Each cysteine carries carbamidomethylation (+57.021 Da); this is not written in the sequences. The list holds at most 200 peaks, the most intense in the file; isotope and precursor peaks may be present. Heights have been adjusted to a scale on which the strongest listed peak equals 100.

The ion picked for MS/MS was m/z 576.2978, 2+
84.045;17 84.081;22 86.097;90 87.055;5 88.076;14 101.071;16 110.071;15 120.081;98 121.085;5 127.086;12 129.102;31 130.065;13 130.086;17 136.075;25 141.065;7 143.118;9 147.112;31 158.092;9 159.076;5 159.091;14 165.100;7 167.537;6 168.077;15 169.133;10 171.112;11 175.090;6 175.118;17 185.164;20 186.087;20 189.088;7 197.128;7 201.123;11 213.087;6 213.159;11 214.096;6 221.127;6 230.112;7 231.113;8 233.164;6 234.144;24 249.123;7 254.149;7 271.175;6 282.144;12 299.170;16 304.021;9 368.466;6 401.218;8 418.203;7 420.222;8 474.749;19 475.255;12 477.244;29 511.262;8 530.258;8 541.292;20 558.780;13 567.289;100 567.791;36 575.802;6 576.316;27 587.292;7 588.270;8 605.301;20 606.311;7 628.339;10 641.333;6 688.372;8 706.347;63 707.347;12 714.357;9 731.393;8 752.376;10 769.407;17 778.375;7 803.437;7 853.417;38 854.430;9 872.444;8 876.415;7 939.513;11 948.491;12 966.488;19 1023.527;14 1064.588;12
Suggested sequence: QGLFTQGWSK
ID confidence: 99%
Lower-ranked matches: none close
Chemical formula: C53H78N14O15
Intensity explained: 66%
Backbone bonds with an ion: 9 of 9
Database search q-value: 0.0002
Observed mass: 1150.581 Da
Residues the ladder does not order: none
Ions assigned: [(147.112, "y1"), (234.144, "y2"), (420.222, "y3"), (477.244, "y4"), (605.301, "y5"), (706.347, "y6"), (853.417, "y7"), (1023.527, "y9"), (186.087, "b2"), (299.170, "b3"), (129.102, "y1-H2O"), (130.086, "y1-NH3"), (587.292, "y5-H2O"), (588.270, "y5-NH3"), (418.203, "y7-H2O(2+)"), (948.491, "y8-H2O"), (474.749, "y8-H2O(2+)"), (168.077, "b2-H2O"), (282.144, "b3-NH3"), (530.258, "b5-NH3"), (714.357, "b7-H2O"), (101.071, "a1"), (158.092, "a2"), (271.175, "a3"), (567.289, "parent-H2O(2+)"), (143.118, "int. GL-CO"), (171.112, "int. GL"), (221.127, "int. FT-CO"), (230.112, "int. TQ"), (231.113, "int. FT-H2O"), (249.123, "int. FT"), (84.045, "imm Q-NH3"), (84.081, "imm K-NH3"), (86.097, "imm L/I"), (120.081, "imm F"), (159.091, "imm W"), (121.085, "imm F iso1"), (475.255, "y8-H2O(2+) iso1"), (567.791, "parent-H2O(2+) iso1"), (707.347, "y6 iso1")]

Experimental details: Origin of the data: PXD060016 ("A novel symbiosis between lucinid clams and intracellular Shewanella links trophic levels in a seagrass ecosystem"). Gill proteins extracted in SDT buffer and digested with trypsin by FASP; 800 ng of peptides separated on a 75 cm C18 column with a 140 min gradient; Q Exactive HF data-dependent top-15 HCD acquisition. Conditions of this sample: organism: Loripes orbiculatus with symbionts (Candidatus Thiodiazotropha taylori, Shewanella sp.); material: gill tissue; setting: intertidal seagrass sediment. The proteins were cleaved with trypsin. Spectra were recorded on Q Exactive HF using HCD fragmentation.